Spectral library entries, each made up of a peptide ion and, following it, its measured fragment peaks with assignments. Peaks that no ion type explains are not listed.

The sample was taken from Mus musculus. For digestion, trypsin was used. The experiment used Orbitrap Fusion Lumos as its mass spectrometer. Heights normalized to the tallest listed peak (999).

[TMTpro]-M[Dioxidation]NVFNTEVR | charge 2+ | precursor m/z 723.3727
120.08 43 Imm-F
158.09 50 y1-17
175.12 417 y1
244.13 43 y4-17^2
257.16 113 y2-17
262.12 31 FN internal
274.19 638 y2
403.23 95 y3
487.25 61 y4-17
504.28 117 y4
601.29 88 y5-17
618.32 297 y5
681.36 51 b3
748.36 73 y6-17
765.39 809 y6
864.45 306 y7
961.47 150 y8-17
978.50 999 y8
1172.55 64 b7
ID confidence: good

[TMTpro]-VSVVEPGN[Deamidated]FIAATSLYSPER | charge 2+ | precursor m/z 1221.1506
175.12 119 y1
227.10 66 EP internal
305.21 231 intact tag
376.29 442 a1
384.19 79 y3-17
401.21 229 y3
404.28 999 b1
473.30 104 b2-18
488.24 146 y4
491.31 561 b2
562.39 131 a3
572.37 200 b3-18
590.38 586 b3
689.45 623 b4
790.50 96 a5
818.49 760 b5
1023.52 70 y9
1087.59 131 b8
1094.55 135 y10
1354.70 358 y12
1623.80 530 y15
1735.82 92 y16-17
1752.84 86 y16
ID confidence: firm

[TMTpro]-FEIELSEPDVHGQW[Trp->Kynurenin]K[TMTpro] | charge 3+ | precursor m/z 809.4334
110.07 653 Imm-H
120.08 87 Imm-F
195.09 148 HG internal
213.09 319 PD internal
237.13 191 VH internal
305.21 255 intact tag
312.16 112 PDV internal
323.15 64 HGQ internal
424.29 108 a1
449.21 70 PDVH internal
451.32 490 y1
452.28 220 b1
473.76 73 y5-17^2
581.33 465 b2
624.37 135 y2-17
641.39 371 y2
694.41 547 b3
769.45 180 y3
795.46 67 a4
823.45 792 b4
826.47 999 y4
936.54 348 b5
963.53 590 y5
1005.56 109 b6-18
1023.56 153 b6
1062.60 94 y6
1124.61 113 a7
1152.61 465 b7
1274.68 286 y8
1364.69 262 b9
1463.75 97 b10
1600.81 70 b11
ID confidence: good